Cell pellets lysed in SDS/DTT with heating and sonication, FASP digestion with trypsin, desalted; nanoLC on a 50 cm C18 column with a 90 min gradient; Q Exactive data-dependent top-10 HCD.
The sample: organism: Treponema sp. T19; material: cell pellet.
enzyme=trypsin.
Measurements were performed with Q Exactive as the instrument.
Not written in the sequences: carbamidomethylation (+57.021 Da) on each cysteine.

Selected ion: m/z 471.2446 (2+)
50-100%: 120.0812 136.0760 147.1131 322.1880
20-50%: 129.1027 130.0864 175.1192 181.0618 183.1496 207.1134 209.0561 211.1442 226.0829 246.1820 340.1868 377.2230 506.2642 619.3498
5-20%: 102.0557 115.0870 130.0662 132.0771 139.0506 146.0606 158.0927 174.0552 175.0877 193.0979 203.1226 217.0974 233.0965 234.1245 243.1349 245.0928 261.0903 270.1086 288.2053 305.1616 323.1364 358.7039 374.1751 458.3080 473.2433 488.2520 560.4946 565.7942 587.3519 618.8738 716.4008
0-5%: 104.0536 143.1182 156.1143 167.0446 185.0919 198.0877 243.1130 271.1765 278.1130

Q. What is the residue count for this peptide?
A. A total of 8 residues.

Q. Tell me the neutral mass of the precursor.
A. The m/z less the proton mass (1.00728), all multiplied by 2, is 940.475 Da.

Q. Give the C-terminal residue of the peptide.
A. That is lysine (K).

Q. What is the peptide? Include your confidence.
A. {"[-17.0265]-QNPLEMVK": "high"}

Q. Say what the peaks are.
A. 147.1131 [y1]; 246.1820 [y2]; 377.2230 [y3]; 506.2642 [y4]; 619.3498 [y5]; 716.4008 [y6]; 358.7039 [y6^2+]; 226.0829 [b2]; 323.1364 [b3]; 129.1027 [y1-H2O]; 130.0864 [y1-NH3]; 488.2520 [y4-H2O]; 209.0561 [b2-NH3]; 198.0877 [a2]; 340.1868 [PLE internal]; 374.1751 [LEM internal]; 473.2433 [LEMV internal]; 102.0557 [E immonium]; 104.0536 [M immonium]

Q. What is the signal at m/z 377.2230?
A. m/z 377.2230 = y3; the last 3 residues (MVK), charge 1+.

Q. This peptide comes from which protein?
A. Methyl-accepting chemotaxis protein (HMPREF9195_00325, A0AA87NN47, Treponema medium), residues 253 to 260.